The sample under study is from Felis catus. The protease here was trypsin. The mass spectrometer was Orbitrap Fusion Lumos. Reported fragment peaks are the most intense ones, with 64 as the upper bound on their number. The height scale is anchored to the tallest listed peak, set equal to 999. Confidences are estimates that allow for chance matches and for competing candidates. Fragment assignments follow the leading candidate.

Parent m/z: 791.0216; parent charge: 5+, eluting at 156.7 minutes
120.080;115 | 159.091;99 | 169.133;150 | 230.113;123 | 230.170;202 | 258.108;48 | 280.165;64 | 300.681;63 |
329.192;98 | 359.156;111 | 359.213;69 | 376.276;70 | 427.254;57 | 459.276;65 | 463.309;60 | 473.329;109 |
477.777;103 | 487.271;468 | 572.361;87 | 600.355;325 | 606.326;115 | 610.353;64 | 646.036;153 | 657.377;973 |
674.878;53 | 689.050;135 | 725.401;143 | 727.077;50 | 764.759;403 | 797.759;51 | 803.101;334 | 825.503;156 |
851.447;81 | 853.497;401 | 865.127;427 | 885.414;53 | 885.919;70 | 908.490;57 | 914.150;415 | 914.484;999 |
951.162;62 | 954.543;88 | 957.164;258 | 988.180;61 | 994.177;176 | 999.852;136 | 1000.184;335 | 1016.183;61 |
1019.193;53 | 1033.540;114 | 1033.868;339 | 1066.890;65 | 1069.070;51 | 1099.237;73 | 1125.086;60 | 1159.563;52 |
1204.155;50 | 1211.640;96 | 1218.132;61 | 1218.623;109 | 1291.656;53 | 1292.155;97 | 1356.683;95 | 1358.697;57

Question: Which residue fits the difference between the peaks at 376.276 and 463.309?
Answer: Between the peaks lies a gap of 87.033, matching serine (S), for which the residue mass is 87.032.

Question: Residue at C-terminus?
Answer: It is lysine (K).

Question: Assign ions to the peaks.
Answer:
- 376.28: y1 +K[TMT6plex]
- 463.31: y2 +S
- 851.45: y5 +QEM
- 610.35: y8++ +VLR
- 674.88: y9++ +E
- 725.40: y10++ +T
- 646.04: y12+++ +K[TMT6plex]E
- 689.05: y13+++ +E
- 764.76: y15+++ +NL
- 1204.16: y16++ +D
- 803.10: y16+++
- 865.13: y17+++ +W
- 914.15: y18+++ +F
- 957.16: y19+++ +E
- 999.85: y20+++ +Q
- 1033.54: y21+++ +T
- 359.21: b1 +[TMT6plex]-E
- 487.27: b2 +Q
- 600.36: b3 +I
- 657.38: b4 +G
- 853.50: b6 +PV
- 954.54: b7 +T
- 1211.64: b9 +QE
- 459.28: a2
- 572.36: a3
- 825.50: a6
- 230.11: internal TQ
- 258.11: internal QE
- 359.16: internal TQE
- 120.08: immonium F
- 159.09: immonium W
- 230.17: cleaved tag
- 914.48: y18+++ isotope
- 1000.18: y20+++ isotope
- 1033.87: y21+++ isotope

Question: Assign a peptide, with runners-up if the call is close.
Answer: [TMT6plex]-EQIGPVTQEFWDNLEK[TMT6plex]ETEVLRQEMSK[TMT6plex]
Confidence: 99%
Other candidates: none found